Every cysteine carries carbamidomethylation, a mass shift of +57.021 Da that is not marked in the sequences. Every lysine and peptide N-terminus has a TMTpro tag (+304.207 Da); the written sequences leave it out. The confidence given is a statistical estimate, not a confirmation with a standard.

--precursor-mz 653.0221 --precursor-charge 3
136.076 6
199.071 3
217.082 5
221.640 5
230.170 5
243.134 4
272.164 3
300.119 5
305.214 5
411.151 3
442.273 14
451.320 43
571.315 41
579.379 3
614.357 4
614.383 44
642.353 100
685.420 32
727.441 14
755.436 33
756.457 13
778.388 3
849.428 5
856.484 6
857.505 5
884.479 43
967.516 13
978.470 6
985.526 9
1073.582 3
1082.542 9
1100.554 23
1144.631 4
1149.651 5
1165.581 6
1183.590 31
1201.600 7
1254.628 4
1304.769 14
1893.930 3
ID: HEAIETDTAAYK [firm]
Mods: only the fixed ones; Molecular formula: C74[13C]14H139N17[15N]4O28; Theoretical neutral mass: 1956.0450 Da; Mass error: -0.2 ppm; Share of listed intensity explained: 89%; Cleavages seen: 11 of 11; Protein match: Spectrin beta chain, erythrocytic-like (LOC103067093, A0A9F2WA83); Species: Python bivittatus; Observed mass: 1956.044 Da; Order not shown by the fragments: none
Assigned peaks: {"Imm-Y": 136.08, "internal-TD-H2O": 199.07, "internal-TD": 217.08, "b1 2+": 221.64, "internal-IE": 243.13, "intact tag": 305.21, "b1": 442.27, "y1": 451.32, "b2": 571.32, "a3": 614.36, "y2": 614.38, "b3": 642.35, "y3": 685.42, "a4": 727.44, "b4": 755.44, "y4": 756.46, "a5": 856.48, "y5": 857.51, "b5": 884.48, "b6-H2O": 967.52, "b6": 985.53, "y7": 1073.58, "b7-H2O": 1082.54, "b7": 1100.55, "b8-H2O": 1183.59, "b8": 1201.60, "b9-H2O": 1254.63}

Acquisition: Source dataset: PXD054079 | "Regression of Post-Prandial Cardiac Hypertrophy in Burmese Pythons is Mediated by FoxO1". Organism of origin: Python bivittatus. Ventricle lysed in SDS buffer, reduced/alkylated, SP3 digestion with Lys-C/trypsin, TMTpro 16-plex labelling, high-pH reversed-phase fractionation into 12 fractions, nano C18 LC on Q Exactive HF-X, HCD MS2 data-dependent top-15. Conditions of this sample: material: heart ventricle tissue; mixed: pooled feeding timepoints (TMT multiplex). Peptides were generated by digestion with trypsin. Acquisition was done on Q Exactive HF-X. Multiply charged fragments may be listed at their singly charged m/z, since the data were charge-deconvoluted.